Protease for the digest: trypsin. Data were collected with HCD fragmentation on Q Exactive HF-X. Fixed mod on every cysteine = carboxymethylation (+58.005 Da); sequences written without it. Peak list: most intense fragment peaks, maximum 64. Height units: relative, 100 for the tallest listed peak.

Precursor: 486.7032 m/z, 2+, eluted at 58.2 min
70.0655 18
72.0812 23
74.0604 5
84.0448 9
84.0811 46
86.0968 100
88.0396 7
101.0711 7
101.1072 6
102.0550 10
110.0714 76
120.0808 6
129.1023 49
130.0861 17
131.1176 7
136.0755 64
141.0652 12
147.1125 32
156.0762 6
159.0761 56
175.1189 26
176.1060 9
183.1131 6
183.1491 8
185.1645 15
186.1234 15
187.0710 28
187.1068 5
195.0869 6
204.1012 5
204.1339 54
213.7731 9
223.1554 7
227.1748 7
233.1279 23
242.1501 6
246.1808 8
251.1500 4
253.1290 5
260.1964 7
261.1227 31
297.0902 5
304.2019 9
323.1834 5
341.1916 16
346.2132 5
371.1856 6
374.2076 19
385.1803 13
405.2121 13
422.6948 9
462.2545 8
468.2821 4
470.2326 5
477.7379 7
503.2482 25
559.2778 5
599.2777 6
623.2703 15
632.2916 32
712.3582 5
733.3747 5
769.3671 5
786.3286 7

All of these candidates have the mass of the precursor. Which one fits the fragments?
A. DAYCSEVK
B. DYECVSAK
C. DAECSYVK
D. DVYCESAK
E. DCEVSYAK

Candidate A: DAYCSEVK. Number of matched b and y ions: 6 for A, 1 for B, 4 for C, 1 for D and 1 for E.

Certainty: very strong
Peak labels: V immonium at 72.0812 | E-18 immonium at 84.0448 | K-17 immonium at 84.0811 | a1 at 88.0396 | K immonium at 101.1072 | E immonium at 102.0550 | y1-18 at 129.1023 | y1-17 at 130.0861 | Y immonium at 136.0755 | y1 at 147.1125 | a2 at 159.0761 | b2 at 187.0710 | y2 at 246.1808 | y4 at 462.2545 | y5 at 623.2703 | y6 at 786.3286